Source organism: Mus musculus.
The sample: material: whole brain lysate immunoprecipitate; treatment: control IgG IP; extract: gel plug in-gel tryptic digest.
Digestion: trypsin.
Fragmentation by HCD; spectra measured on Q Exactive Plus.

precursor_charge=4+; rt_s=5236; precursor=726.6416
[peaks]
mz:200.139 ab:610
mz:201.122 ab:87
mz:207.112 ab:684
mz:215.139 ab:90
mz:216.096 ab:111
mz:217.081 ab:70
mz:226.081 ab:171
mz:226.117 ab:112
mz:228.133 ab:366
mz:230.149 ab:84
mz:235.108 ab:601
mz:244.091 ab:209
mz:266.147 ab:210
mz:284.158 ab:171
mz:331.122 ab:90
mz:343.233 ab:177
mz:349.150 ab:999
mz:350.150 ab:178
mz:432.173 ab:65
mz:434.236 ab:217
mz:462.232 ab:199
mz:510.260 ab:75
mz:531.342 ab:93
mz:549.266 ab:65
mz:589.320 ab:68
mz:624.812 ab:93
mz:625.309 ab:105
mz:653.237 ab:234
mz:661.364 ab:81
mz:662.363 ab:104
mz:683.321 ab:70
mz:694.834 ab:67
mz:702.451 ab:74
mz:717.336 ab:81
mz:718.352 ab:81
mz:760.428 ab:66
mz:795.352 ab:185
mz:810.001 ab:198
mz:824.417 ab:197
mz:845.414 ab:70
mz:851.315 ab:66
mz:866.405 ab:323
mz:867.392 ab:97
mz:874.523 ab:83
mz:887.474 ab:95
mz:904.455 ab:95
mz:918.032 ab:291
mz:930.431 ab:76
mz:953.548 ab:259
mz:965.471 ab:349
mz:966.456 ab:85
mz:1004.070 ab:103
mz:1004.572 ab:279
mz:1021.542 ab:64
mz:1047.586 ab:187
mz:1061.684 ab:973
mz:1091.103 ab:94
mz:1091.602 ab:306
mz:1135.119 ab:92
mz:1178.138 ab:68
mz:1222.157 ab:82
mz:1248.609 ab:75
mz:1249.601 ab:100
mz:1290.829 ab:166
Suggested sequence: YANLSSSSSTASESQLTKPGVIRPVPVK 99%
Elemental formula: C126H211N35O43
Monoisotopic mass: 2902.5400 Da
Error: -0.9 ppm
Cleavages seen: 15 of 27
Matched peaks: internal NL-28 at 200.139, internal LS at 201.122, a2 at 207.112, internal LT at 215.139, internal SQ at 216.096, internal SE at 217.081, internal NL at 228.133, internal TK at 230.149, b2 at 235.108, y3 at 343.233, b3 at 349.150, internal SESQ at 432.173, a4 at 434.236, b4 at 462.232, y10(2+) at 531.342, b5 at 549.266, y13(2+) at 702.451, y15(2+) at 810.001, y16(2+) at 874.523, y17(2+) at 918.032, y18(2+) at 953.548, y19(2+) at 1004.070, y20(2+) at 1047.586, y10 at 1061.684, y21(2+) at 1091.103, y23(2+) at 1178.138, y12 at 1290.829